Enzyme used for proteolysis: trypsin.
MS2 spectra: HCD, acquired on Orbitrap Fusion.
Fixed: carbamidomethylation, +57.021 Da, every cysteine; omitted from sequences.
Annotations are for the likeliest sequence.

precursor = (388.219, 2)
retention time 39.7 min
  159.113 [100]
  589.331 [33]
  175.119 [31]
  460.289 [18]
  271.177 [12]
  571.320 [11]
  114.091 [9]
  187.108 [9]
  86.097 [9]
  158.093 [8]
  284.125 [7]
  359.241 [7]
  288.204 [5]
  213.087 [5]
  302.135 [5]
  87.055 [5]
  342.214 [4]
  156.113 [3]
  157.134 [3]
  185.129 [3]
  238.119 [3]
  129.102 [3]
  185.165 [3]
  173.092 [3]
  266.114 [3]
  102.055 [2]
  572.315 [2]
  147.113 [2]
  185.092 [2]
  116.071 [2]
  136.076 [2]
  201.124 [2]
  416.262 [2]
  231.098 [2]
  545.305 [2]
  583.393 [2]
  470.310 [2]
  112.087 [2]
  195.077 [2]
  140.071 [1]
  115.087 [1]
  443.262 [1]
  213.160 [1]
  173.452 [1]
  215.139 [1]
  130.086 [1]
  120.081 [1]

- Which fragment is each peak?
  [(175.119, "y_1"), (288.204, "y_2"), (359.241, "y_3"), (460.289, "y_4"), (589.331, "y_5"), (187.108, "b_2"), (158.093, "y_1-NH3"), (271.177, "y_2-NH3"), (342.214, "y_3-NH3"), (443.262, "y_4-NH3"), (571.320, "y_5-H2O"), (159.113, "a_2"), (157.134, "int(AL-CO)"), (173.092, "int(TA)"), (185.129, "int(AL)"), (213.087, "int(ET-H2O)"), (231.098, "int(ET)"), (284.125, "int(ETA-H2O)"), (302.135, "int(ETA)"), (86.097, "immonium L/I"), (102.055, "immonium E"), (112.087, "immonium R-NH3")]

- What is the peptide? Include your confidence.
  SVETALR, almost certain

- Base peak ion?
  The peak at m/z 159.113 is assigned to a_2, which represents the first 2 residues (SV), charge 1+, minus CO.